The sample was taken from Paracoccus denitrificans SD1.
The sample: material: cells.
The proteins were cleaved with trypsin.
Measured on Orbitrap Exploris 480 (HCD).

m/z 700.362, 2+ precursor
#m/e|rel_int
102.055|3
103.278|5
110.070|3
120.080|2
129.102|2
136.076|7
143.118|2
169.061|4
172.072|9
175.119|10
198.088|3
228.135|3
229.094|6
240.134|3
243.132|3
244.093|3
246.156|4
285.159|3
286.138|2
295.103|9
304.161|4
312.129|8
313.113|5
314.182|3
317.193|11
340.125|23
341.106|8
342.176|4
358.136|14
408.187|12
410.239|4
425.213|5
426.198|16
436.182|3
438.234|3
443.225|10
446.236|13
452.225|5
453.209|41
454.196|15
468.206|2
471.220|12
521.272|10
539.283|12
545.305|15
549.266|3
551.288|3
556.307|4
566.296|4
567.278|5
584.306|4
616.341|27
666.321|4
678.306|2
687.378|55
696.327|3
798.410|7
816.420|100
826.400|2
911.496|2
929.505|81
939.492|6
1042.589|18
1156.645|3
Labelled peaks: 102.055: a1, 169.061: b2-H2O, 172.072: internal-GN, 175.119: y1, 228.135: internal-NL, 229.094: internal-GGN, 243.132: internal-LE, 244.093: b3, 246.156: y2, 317.193: y3, 340.125: b4-H2O, 341.106: b4-NH3, 342.176: internal-GGNL, 358.136: b4, 443.225: a5, 446.236: y4, 453.209: b5-H2O, 454.196: b5-NH3, 471.220: b5, 545.305: y5, 556.307: a6, 566.296: b6-H2O, 567.278: b6-NH3, 584.306: b6, 616.341: y6, 687.378: y7, 696.327: b7-NH3, 798.410: y8-H2O, 816.420: y8, 911.496: y9-H2O, 929.505: y9, 1042.589: y10
Possible identities:
1) EGGNLLEAAVEAAR: near certain
Modifications: none; Cleavages seen: 11 of 13; Order taken from the database: E1-G3